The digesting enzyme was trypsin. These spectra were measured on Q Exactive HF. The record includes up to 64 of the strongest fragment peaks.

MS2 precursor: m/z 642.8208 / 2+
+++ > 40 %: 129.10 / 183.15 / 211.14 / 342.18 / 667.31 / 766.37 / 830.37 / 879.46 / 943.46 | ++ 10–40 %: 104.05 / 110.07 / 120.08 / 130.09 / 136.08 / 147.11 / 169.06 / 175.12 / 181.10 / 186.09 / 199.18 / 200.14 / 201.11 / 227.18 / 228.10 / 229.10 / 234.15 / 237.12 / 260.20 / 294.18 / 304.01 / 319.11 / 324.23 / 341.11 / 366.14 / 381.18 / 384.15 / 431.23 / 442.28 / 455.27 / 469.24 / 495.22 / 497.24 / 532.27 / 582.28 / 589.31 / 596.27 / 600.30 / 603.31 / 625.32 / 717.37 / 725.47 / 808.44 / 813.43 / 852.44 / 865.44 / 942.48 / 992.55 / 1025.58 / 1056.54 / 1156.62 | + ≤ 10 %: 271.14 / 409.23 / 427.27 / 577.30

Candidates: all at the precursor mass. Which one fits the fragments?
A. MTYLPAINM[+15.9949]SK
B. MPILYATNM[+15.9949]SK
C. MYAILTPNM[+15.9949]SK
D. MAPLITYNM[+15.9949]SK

Result: B, MPILYATNM[+15.9949]SK.

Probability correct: 0.99
Fragment assignments: 147.11: y1, 234.15: y2, 381.18: y3, 495.22: y4, 596.27: y5, 667.31: y6, 830.37: y7, 943.46: y8, 1056.54: y9, 577.30: y10 2+, 229.10: b2, 342.18: b3, 455.27: b4, 129.10: y1-H2O, 130.09: y1-NH3, 431.23: y4-CH4SO, 532.27: y5-CH4SO, 603.31: y6-CH4SO, 766.37: y7-CH4SO, 879.46: y8-CH4SO, 201.11: a2, 427.27: a4, 324.23: internal PIL, 104.05: imm. M, 136.08: imm. Y